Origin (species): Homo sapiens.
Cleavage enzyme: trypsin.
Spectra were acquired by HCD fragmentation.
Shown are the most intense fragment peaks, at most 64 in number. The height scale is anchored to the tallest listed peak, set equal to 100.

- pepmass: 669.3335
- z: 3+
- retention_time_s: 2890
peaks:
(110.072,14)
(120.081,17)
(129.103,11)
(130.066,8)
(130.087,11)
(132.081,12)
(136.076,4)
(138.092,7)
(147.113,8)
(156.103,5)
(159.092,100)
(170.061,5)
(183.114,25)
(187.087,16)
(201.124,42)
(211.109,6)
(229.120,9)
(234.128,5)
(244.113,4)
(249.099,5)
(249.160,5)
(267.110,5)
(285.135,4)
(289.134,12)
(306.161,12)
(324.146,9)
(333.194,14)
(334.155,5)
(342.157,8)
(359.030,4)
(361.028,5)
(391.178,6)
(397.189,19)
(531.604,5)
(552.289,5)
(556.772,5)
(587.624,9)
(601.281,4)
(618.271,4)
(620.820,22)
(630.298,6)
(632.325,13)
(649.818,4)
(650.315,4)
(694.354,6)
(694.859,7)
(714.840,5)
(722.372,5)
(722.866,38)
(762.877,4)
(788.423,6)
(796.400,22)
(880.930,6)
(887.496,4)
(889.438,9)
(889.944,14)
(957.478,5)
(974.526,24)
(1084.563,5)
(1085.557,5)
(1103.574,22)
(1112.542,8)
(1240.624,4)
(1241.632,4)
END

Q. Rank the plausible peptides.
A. EVWFGFHQ(deam)SVRPAMWK
Probability correct: 99%

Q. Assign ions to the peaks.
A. 159.09 is immonium W, 201.12 is a2, 722.87 is y12 2+, 974.53 is y8, 620.82 is y10 2+, 796.40 is y13 2+, 1103.57 is y9, 397.19 is b3-H2O, 120.08 is immonium F, 889.94 is y14 2+ isotope, 110.07 is immonium H, 333.19 is y2, 632.33 is y5, 306.16 is internal WF-CO, 130.09 is y1-NH3, 129.10 is y1-H2O, 229.12 is b2, 889.44 is y14 2+, 147.11 is y1, 342.16 is internal GFH, 694.86 is y11 2+ isotope, 211.11 is b2-H2O, 391.18 is internal WFG, 788.42 is y6, 694.35 is y11 2+, 880.93 is y14-NH3 2+, 552.29 is y9 2+, 267.11 is internal HQ(deam), 334.16 is internal WF, 1085.56 is y9-H2O, 887.50 is y7, 1241.63 is y10 isotope, 762.88 is b13-H2O 2+, 285.14 is internal FH, 1240.62 is y10, 601.28 is b5-H2O

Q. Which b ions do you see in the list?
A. b2.